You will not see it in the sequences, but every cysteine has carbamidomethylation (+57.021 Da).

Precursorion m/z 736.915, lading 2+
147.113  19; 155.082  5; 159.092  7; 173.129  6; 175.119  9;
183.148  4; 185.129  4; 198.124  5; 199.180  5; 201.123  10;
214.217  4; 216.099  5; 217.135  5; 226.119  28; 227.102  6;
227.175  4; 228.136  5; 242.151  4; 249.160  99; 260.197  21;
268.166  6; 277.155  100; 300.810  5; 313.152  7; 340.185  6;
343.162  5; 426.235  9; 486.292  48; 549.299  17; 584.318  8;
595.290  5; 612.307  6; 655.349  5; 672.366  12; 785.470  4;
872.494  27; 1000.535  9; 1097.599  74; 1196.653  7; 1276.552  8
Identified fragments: 147.11 is y1 | 159.09 is imm(W) | 173.13 is internal-SL-28 | 198.12 is internal-PQ-28 | 201.12 is internal-SL | 216.10 is internal-QS | 226.12 is internal-PQ | 227.10 is internal-PQ[Deamidated] | 249.16 is a2 | 260.20 is y2 | 277.16 is b2 | 313.15 is internal-PQS | 340.19 is internal-PQ[Deamidated]I | 426.24 is internal-PQSL | 486.29 is y4 | 549.30 is y9(2+) | 584.32 is b5-17 | 655.35 is y5-17 | 672.37 is y5 | 785.47 is y6 | 872.49 is y7 | 1000.54 is y8 | 1097.60 is y9 | 1196.65 is y10
Proposed peptide: LYVPQSLWPQ[Deamidated]IK
Posterior probability: 98%
Calculated mass: 1471.8075 Da
Matched intensity: 86%
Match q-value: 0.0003
Observed mass: 1471.815 Da
Order not fixed by the main ion series: L1-Y2, P9-Q10

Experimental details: Species sampled: Rattus norvegicus. Experimental condition: strain: Sprague-Dawley; material: liver; treatment: disulfiram; dose: 100 mg/kg body weight; medium: standard diet; time: 12 weeks. Digest: trypsin. Peptides were fragmented with HCD and the spectra were recorded on Q Exactive.